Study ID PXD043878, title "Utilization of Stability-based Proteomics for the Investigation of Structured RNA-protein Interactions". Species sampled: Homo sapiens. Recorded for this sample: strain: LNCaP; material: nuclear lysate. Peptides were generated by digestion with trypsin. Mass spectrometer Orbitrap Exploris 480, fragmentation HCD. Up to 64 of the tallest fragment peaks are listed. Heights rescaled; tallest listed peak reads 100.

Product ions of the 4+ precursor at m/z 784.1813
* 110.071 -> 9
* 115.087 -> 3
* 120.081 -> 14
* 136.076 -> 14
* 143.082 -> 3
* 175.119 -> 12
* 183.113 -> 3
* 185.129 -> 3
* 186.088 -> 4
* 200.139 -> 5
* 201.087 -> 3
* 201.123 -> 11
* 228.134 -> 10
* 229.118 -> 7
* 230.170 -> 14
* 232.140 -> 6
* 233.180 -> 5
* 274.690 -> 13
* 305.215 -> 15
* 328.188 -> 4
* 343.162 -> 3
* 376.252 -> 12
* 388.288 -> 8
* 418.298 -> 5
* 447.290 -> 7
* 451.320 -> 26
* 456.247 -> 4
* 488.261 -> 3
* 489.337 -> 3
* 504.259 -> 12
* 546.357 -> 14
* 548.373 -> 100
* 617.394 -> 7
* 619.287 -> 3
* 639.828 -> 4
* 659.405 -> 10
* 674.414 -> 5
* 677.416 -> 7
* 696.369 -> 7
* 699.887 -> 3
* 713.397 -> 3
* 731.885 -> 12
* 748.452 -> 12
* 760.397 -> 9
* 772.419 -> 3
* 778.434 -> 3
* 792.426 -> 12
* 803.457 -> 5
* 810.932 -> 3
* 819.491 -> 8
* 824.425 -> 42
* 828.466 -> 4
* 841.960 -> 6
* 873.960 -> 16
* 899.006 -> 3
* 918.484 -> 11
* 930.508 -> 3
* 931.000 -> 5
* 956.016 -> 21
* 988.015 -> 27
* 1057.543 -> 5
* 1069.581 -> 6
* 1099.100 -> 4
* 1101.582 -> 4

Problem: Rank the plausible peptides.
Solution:
1. (+304.21)-AAVAGEDGRM(+15.99)IAGQVLDINLAAEPK(+304.21) (prob. 0.99)

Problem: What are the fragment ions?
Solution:
y(1): 451.320
y(2): 548.373
y(2)++: 274.690
y(3): 677.416
y(4): 748.452
y(5): 819.491
b(1): 376.252
b(2): 447.290
b(3): 546.357
b(4): 617.394
b(5): 674.414
b(6): 803.457
b(7): 918.484
b(10)++: 639.828
b(11)++: 696.369
b(12)++: 731.885
b(13)++: 760.397
b(14)++: 824.425
b(15)++: 873.960
b(16)++: 930.508
b(17)++: 988.015
b(19)++: 1101.582
y(3)-H2O: 659.405
AA-CO internal: 115.087
AA internal: 143.082
IA internal: 185.129
GQ internal: 186.088
QV-CO internal: 200.139
AE internal: 201.087
LD-CO internal: 201.123
QV internal: 228.134
LD internal: 229.118
VLD internal: 328.188
DIN internal: 343.162
QVLD internal: 456.247
cleaved tag: 305.215